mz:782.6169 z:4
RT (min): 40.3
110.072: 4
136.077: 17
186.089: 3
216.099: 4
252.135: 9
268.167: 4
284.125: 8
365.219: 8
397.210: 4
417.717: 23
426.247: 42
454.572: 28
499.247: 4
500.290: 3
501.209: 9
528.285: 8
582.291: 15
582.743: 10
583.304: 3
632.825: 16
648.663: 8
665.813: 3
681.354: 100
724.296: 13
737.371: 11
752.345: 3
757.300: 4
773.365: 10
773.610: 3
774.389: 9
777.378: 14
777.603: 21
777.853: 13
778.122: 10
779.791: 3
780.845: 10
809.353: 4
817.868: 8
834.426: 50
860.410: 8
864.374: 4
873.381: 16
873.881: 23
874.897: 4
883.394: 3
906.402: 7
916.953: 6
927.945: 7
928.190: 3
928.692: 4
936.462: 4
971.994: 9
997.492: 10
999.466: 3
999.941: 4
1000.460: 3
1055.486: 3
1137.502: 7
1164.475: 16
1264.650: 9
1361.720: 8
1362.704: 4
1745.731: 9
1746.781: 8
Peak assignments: 426.247 -> y4+, 737.371 -> y7+ +SSH, 834.426 -> y8+ +P, 417.717 -> y8++, 997.492 -> y9+ +Y, 499.247 -> y9++, 1264.650 -> y12+ +PGL, 632.825 -> y12++, 681.354 -> y13++ +P, 454.572 -> y13+++, 971.994 -> y19++, 186.089 -> internal-GQ, 252.135 -> internal-PPG, 268.167 -> internal-PGL, 284.125 -> internal-PGE, 365.219 -> internal-PPGL, 397.210 -> internal-PGEL, 528.285 -> internal-PPGLY, 582.291 -> internal-PGELGQ, 110.072 -> immonium H, 136.077 -> immonium Y
Rank 1: [Acetyl]-TGEHASMHEYPGELGQPPGLYPSSHPPGR
Confidence: 90%
Lower-ranked matches: nothing close
Formula: C137H199N39O44S
Calculated mass: 3126.4254 Da
Backbone bonds with an ion: 7 of 28
Taxon: Homo sapiens

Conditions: Taxonomy: Homo sapiens. Fragmentation was done with HCD.